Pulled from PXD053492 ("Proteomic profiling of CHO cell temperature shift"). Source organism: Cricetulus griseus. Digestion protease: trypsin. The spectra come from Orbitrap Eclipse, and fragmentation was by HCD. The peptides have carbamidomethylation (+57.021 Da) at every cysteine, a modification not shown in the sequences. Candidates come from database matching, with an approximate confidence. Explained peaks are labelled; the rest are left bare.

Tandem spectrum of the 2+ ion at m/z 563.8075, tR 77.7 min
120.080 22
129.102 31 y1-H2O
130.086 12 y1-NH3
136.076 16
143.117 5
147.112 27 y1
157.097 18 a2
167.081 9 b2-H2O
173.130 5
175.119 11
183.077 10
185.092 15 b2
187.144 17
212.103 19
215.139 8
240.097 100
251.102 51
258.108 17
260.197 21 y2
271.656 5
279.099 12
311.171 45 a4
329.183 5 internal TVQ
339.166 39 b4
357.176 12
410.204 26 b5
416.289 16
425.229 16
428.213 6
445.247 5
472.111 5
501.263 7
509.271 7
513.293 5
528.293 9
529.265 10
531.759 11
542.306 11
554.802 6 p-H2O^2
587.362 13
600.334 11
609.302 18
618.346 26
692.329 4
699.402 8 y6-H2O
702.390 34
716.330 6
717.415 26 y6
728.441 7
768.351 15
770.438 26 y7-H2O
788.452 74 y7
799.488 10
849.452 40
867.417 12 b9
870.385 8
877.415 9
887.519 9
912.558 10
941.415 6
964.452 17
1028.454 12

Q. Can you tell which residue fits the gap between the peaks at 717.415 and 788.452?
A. The interval measures 71.037 and matches alanine (A), residue mass 71.037.

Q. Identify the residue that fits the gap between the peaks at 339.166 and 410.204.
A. Delta = 71.038; match: alanine (A) (residue mass 71.037).

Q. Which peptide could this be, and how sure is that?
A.
- SPGPAETVQLK - 98%

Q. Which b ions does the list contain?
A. b2, b4, b5 and b9.